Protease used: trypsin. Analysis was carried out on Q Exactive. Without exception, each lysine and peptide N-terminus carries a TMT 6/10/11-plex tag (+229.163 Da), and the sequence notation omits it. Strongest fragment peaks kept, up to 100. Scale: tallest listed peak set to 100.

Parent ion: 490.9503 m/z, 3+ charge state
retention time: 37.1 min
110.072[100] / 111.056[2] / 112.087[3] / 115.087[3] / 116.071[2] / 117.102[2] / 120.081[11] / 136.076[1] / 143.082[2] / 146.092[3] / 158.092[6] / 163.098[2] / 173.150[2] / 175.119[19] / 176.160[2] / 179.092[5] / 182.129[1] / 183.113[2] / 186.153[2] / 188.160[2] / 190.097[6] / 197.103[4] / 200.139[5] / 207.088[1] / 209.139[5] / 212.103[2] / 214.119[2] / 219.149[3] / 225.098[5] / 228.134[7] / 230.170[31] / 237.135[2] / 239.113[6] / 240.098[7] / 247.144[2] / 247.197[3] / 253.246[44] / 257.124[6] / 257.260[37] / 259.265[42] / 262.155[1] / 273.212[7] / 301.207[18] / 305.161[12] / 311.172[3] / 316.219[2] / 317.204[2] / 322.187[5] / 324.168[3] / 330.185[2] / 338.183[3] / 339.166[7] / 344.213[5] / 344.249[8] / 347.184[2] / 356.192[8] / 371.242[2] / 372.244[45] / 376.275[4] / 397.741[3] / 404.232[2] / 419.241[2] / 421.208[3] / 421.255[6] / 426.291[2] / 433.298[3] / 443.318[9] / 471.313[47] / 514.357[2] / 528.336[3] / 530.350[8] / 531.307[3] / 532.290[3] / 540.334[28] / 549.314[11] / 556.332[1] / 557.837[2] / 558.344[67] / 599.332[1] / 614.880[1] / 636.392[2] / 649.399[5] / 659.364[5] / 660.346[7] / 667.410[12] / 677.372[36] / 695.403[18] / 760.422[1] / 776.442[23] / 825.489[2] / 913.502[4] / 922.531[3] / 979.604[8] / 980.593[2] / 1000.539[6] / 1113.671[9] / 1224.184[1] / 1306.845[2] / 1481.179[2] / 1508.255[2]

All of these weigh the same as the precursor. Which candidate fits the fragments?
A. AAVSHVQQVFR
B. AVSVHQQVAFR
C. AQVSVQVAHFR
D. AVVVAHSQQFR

(A)
The number of matched b and y ions is 15 for A, 3 for B, 4 for C and 3 for D.

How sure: near certain, 99%
Marked peaks: 110.072 -> imm. H; 112.087 -> imm. R-NH3; 120.081 -> imm. F; 158.092 -> y1-NH3; 175.119 -> y1; 197.103 -> internal-SH-CO; 200.139 -> internal-VQ-CO; 207.088 -> internal-SH-H2O; 209.139 -> internal-HV-CO; 219.149 -> internal-VF-CO; 225.098 -> internal-SH; 228.134 -> internal-VQ; 230.170 -> intact tag; 237.135 -> internal-HV; 247.144 -> internal-VF; 257.124 -> internal-QQ; 273.212 -> a1; 301.207 -> b1; 305.161 -> y2-NH3; 322.187 -> y2; 324.168 -> internal-VSH; 344.249 -> a2; 356.192 -> internal-VQQ; 372.244 -> b2; 397.741 -> b6++; 404.232 -> y3-NH3; 421.255 -> y3; 443.318 -> a3; 471.313 -> b3; 530.350 -> a4; 531.307 -> y4-H2O; 532.290 -> y4-NH3; 540.334 -> b4-H2O; 549.314 -> y4; 558.344 -> b4; 660.346 -> y5-NH3; 667.410 -> a5; 677.372 -> y5; 695.403 -> b5; 776.442 -> y6; 913.502 -> y7; 922.531 -> b7; 1000.539 -> y8